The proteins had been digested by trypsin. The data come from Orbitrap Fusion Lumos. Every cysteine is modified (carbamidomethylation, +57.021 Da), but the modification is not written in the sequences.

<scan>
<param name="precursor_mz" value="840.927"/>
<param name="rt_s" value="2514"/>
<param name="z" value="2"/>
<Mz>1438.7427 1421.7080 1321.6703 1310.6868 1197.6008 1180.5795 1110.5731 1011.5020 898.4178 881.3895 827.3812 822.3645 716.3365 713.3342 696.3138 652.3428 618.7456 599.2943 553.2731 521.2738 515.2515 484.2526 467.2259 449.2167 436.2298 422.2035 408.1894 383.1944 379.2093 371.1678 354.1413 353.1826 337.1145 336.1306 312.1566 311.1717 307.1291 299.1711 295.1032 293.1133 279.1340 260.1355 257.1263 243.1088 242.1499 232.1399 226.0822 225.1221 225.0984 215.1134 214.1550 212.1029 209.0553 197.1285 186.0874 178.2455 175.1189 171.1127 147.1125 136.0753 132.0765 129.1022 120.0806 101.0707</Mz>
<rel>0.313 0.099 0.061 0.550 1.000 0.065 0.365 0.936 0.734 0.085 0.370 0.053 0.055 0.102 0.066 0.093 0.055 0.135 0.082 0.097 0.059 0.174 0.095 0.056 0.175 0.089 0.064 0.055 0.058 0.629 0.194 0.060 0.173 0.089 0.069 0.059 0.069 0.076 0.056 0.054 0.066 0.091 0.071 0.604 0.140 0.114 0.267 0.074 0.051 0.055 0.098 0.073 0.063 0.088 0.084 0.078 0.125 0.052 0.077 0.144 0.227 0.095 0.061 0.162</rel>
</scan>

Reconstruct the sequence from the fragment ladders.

Neutral mass 1679.839 Da (precursor m/z 840.927, 2+).

y ions in order from the C-terminus, measured from water plus a proton (19.018):
y1 175.1189: +156.1011 = R
y2 232.1399: +57.0210 = G
y3 379.2093: +147.0694 = F
y4 436.2298: +57.0205 = G
y5 599.2943: +163.0645 = Y
y6 713.3342: +114.0399 = N
y7 827.3812: +114.0470 = N
y8 898.4178: +71.0366 = A
y9 1011.5020: +113.0842 = L/I
y10 1110.5731: +99.0711 = V
y11 1197.6008: +87.0277 = S
y12 1310.6868: +113.0860 = L/I
y13 1438.7427: +128.0559 = Q
Last y ion to MH+: 242.10 = a gap that fits N + Q (order open)

Reading the b ions from the N-terminus, with a proton (1.007) as the start:
b2 243.1088: +242.1015 = a gap that fits N + Q (order open)
b3 371.1678: +128.0590 = Q
b4 484.2526: +113.0848 = L/I

So far the sequence reads <gap 242.1015>QLSVLANNYGFGR, with masses in place of the unread parts. Any L could be I.

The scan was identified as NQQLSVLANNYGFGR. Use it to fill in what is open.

NQ weighs 242.102, for the gap of 242.1015.
Calculated mass 1679.838 Da; observed 1679.839 Da.

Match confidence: secure, 99%
Peak assignments: 101.0707 (imm Q), 120.0806 (imm F), 136.0753 (imm Y), 175.1189 (y1), 186.0874 (int(AN)), 214.1550 (int(QL-CO)), 215.1134 (a2), 225.0984 (b2-H2O), 226.0822 (b2-NH3), 232.1399 (y2), 242.1499 (int(QL)), 243.1088 (b2), 257.1263 (int(QQ)), 299.1711 (int(LAN)), 354.1413 (b3-NH3), 371.1678 (b3), 379.2093 (y3), 436.2298 (y4), 467.2259 (b4-NH3), 484.2526 (b4), 553.2731 (b5-H2O), 599.2943 (y5), 652.3428 (b6-H2O), 696.3138 (y6-NH3), 713.3342 (y6), 827.3812 (y7), 881.3895 (y8-NH3), 898.4178 (y8), 1011.5020 (y9), 1110.5731 (y10), 1180.5795 (y11-NH3), 1197.6008 (y11), 1310.6868 (y12), 1421.7080 (y13-NH3), 1438.7427 (y13)